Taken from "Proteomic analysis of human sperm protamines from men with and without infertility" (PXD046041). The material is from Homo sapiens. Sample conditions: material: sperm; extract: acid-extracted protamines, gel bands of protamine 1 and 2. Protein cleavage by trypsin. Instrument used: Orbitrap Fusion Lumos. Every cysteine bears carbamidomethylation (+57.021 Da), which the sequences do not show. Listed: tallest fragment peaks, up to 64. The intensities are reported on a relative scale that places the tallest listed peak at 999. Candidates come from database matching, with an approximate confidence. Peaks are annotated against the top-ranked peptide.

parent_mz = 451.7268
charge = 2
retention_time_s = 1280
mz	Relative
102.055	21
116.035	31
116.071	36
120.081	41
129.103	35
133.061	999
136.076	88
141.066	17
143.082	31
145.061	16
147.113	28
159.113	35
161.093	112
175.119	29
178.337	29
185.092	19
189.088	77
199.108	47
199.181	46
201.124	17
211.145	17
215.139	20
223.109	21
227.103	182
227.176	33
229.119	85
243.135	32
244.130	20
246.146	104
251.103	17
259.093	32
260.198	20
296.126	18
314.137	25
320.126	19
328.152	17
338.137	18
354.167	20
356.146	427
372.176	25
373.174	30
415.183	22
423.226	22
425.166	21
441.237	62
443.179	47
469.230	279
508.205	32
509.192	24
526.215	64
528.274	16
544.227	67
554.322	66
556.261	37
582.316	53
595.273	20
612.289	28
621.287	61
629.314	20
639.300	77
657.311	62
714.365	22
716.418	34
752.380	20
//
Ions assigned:
133.061 y1+ +N
246.146 y2+ +L
714.365 y6+
189.088 b2+ +TS
415.183 b4+ +PE
544.227 b5+ +E
657.311 b6+ +L
116.035 y1-NH3+
229.119 y2-NH3+
526.215 b5-H2O+
639.300 b6-H2O+
752.380 b7-H2O+
161.093 a2+
629.314 a6+
185.092 internal SP
199.108 internal PE-CO
199.181 internal LL-CO
215.139 internal EL-CO
227.103 internal PE
227.176 internal LL
243.135 internal EL
259.093 internal EE
296.126 internal SPE-H2O
314.137 internal SPE
338.137 internal PEE-H2O
354.167 internal EEL-H2O
356.146 internal PEE
372.176 internal EEL
443.179 internal SPEE
469.230 internal PEEL
582.316 internal PEELL
102.055 immonium E
First choice: TSPEELLN [very high]
Modified residues: none; Elemental formula: C38H63N9O16; Precursor mass error: -0.3 ppm; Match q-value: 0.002; Specificity: one end was not made by the enzyme